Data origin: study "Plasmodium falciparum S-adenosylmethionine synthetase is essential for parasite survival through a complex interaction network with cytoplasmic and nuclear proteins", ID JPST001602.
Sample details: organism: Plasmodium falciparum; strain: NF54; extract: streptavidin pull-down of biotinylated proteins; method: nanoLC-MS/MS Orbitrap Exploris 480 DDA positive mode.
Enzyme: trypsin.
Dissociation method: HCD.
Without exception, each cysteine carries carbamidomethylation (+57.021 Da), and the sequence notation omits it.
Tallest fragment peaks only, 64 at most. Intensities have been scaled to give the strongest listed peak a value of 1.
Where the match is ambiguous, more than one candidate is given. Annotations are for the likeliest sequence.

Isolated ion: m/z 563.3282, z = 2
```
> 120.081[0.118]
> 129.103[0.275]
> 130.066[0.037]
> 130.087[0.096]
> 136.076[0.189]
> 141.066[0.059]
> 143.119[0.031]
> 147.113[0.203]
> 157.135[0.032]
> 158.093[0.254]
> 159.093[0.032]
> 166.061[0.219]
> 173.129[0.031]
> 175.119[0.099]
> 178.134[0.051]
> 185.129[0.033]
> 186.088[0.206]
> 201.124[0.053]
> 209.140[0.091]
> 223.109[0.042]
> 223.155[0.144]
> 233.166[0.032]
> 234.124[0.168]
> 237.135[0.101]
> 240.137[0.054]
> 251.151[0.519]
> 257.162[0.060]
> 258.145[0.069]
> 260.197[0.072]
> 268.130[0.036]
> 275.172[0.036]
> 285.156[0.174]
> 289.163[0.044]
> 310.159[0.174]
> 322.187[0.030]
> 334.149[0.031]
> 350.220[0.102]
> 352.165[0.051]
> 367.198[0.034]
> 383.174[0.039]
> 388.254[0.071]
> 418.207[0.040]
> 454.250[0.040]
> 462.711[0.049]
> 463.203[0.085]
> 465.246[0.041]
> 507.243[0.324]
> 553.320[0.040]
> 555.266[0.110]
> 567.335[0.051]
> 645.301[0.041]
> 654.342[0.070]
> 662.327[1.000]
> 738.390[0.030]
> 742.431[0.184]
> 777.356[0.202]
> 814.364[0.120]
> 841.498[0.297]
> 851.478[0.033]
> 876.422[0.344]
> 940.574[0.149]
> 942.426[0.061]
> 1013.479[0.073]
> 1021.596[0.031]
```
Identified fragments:
147.11 → y1 +K
275.17 → y2 +Q
388.25 → y3 +I
742.43 → y4 +K[+226.0776]
841.50 → y5 +V
940.57 → y6 +V
186.09 → b2 +NA
285.16 → b3 +V
738.39 → b5 +VK[+226.0776]
851.48 → b6 +I
129.10 → y1-H2O
130.09 → y1-NH3
258.15 → y2-NH3
268.13 → b3-NH3
367.20 → b4-NH3
158.09 → a2
257.16 → a3
553.32 → int. VVK[+226.0776]
567.34 → int. VK[+226.0776]I
Call: NAVVK[+226.0776]IQK
Assignment confidence: probable
Could also be: n/a
Formula: C50H88N14O13S
Monoisotopic mass: 1124.6376 Da
Mass error: +3.8 ppm
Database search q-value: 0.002
Neutral mass: 1124.642 Da